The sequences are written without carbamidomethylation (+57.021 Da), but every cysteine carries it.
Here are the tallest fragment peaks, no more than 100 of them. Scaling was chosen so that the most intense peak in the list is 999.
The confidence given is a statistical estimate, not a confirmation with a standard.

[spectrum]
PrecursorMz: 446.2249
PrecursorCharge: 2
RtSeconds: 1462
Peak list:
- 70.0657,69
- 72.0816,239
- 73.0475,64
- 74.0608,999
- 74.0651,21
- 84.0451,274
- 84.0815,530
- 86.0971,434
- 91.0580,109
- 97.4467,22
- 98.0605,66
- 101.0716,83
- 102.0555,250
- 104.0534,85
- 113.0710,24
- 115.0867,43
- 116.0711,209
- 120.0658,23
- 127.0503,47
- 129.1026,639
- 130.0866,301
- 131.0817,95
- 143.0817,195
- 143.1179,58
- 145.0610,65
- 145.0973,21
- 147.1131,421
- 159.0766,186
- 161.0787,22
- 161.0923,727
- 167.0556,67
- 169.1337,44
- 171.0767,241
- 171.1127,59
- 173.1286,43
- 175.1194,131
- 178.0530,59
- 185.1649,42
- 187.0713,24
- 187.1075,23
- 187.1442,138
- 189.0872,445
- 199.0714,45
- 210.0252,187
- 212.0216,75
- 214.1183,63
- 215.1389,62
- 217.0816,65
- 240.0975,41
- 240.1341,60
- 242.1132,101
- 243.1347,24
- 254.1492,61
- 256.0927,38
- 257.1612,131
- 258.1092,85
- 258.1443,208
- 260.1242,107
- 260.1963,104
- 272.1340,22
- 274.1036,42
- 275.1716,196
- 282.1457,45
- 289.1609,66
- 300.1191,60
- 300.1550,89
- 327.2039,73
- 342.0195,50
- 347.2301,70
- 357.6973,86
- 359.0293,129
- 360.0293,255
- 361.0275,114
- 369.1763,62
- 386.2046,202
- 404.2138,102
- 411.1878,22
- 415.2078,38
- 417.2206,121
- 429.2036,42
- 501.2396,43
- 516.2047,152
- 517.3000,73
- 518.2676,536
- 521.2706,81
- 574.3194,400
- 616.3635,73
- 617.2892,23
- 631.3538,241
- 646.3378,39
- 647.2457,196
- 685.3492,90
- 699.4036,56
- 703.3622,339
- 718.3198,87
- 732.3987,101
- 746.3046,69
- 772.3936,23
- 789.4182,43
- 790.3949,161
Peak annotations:
74.0608: a1
84.0451: imm(E-H2O)
84.0815: imm(K-NH3)
86.0971: imm(L/I)
101.0716: imm(Q)
102.0555: imm(E)
129.1026: y1-H2O
130.0866: y1-NH3
147.1131: y1
161.0923: a2
171.0767: b2-H2O
189.0872: b2
256.0927: internal SEG-H2O
257.1612: y2-H2O
258.1443: y2-NH3
274.1036: internal SEG
275.1716: y2
282.1457: internal EGL-H2O
300.1191: b3-H2O
300.1550: internal EGL
386.2046: y3-H2O
404.2138: y3
517.3000: y4
574.3194: y5
685.3492: y6-H2O
703.3622: y6
790.3949: y7
Possible peptides:
1. TSEGLEQK (confidence 99%)
Modifications: none | Formula: C36H62N10O16 | Precursor mass error: +0.8 ppm | Cleavages seen: 7 of 7 | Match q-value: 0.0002 | Measured neutral mass: 890.435 Da | Order taken from the database: none
Apparently also in the isolation window: TGTLTQNR (2+, m/z 445.74): b2 159.0766, y1 175.1194, b3 260.1242, y2 289.1609, y3 417.2206, y4 518.2676, y5 631.3538, y6 732.3987, y7 789.4182

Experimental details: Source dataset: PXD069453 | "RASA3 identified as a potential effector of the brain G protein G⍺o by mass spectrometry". Sample organism: Mus musculus. Whole brain lysate pretreated with GDP or GTPγS; anti-Gαo or control IgG crosslinked-bead IP; short SDS-PAGE gel plug, in-gel trypsin digestion; nanoACQUITY UPLC C18, Q Exactive Plus DDA HCD. Conditions of this sample: material: whole brain lysate immunoprecipitate; treatment: anti-Gαo IP, GTPγS; dose: 100 µM nucleotide; extract: gel plug in-gel tryptic digest. Proteins were proteolysed with trypsin. The instrument was Q Exactive Plus, and the fragmentation method was HCD.